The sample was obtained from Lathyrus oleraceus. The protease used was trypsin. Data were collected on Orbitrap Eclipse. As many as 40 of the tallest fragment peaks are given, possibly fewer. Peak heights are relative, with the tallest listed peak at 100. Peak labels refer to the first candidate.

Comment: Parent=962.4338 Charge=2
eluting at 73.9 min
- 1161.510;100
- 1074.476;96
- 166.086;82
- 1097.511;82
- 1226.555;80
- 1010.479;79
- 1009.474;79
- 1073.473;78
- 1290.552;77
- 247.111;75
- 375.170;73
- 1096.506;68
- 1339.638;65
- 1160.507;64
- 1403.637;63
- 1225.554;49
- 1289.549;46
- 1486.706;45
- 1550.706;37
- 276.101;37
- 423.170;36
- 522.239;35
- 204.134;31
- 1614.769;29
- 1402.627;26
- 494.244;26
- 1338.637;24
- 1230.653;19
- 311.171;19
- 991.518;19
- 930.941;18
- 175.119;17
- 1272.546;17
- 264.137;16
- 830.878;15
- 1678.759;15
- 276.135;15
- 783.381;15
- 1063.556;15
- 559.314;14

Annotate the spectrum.
175.119 -> y1 +R, 1073.473 -> y8, 1160.507 -> y9 +S, 1289.549 -> y10 +E, 1402.627 -> y11 +L, 247.111 -> b2 +VM[Oxidation], 375.170 -> b3 +Q, 522.239 -> b4 +F, 783.381 -> y6-CH4SO, 1009.474 -> y8-CH4SO, 1096.506 -> y9-CH4SO, 1225.554 -> y10-CH4SO, 1338.637 -> y11-CH4SO, 830.878 -> y13-NH3++, 311.171 -> b3-CH4SO, 494.244 -> a4, 423.170 -> internal M[Oxidation]QF, 1010.479 -> y8-CH4SO M+1, 1074.476 -> y8 M+1, 1097.511 -> y9-CH4SO M+1

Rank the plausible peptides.
VM[Oxidation]QFLESPEYNM[Oxidation]FTR
ID confidence: secure

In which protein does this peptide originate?
ArsA/GET3 Anion-transporting ATPase-like domain-containing protein (KIW84_064933, A0A9D4WDL9, Pisum sativum), residues 215 to 229.

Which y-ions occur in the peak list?
y1, y8, y9, y10 and y11.

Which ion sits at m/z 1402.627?
m/z 1402.627 represents y11, namely the last 11 residues (LESPEYNMFTR), charge 1+.

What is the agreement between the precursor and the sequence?
Expected m/z 962.4344; deviation -0.6 ppm.